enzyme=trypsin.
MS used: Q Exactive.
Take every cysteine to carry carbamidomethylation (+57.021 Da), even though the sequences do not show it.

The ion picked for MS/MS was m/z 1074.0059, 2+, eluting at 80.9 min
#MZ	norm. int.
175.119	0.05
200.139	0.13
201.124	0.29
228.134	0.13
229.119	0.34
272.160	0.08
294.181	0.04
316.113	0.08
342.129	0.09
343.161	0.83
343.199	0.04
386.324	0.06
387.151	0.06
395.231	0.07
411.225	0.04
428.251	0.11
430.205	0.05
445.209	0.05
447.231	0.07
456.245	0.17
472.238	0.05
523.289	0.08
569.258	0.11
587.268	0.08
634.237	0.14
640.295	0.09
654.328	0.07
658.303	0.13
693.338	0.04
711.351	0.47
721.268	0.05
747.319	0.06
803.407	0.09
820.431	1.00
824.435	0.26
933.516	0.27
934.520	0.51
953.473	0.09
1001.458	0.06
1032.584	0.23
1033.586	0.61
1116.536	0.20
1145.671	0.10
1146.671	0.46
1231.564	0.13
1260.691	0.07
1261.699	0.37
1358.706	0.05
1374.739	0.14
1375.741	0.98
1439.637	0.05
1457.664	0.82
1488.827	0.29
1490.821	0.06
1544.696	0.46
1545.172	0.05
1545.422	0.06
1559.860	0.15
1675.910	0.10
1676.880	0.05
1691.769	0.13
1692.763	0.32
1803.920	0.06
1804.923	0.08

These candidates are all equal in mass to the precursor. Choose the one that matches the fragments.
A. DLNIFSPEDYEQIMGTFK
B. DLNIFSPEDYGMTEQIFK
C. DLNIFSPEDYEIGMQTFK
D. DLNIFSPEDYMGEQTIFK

C. b and y ions matched: 12 for A, 10 for B, 15 for C and 10 for D.

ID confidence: 99%
Annotated peaks: 294.181: y2 | 395.231: y3 | 523.289: y4 | 654.328: y5 | 711.351: y6 | 824.435: y7 | 953.473: y8 | 1116.536: y9 | 1231.564: y10 | 1457.664: y12 | 1544.696: y13 | 1691.769: y14 | 229.119: b2 | 343.161: b3 | 456.245: b4 | 693.338: y6-H2O | 201.124: a2 | 428.251: a4 | 342.129: int PED | 634.237: int PEDYE | 747.319: int PEDYEI
Another precursor seems to contribute: TGIAEDAINDIVLPYINSAR (2+), giving 175.119: y1 | 272.160: b3 | 343.199: b4 | 447.231: y4 | 472.238: b5 | 587.268: b6 | 658.303: b7 | 820.431: y7 | 933.516: y8 | 1032.584: y9 | 1145.671: y10 | 1260.691: y11 | 1374.739: y12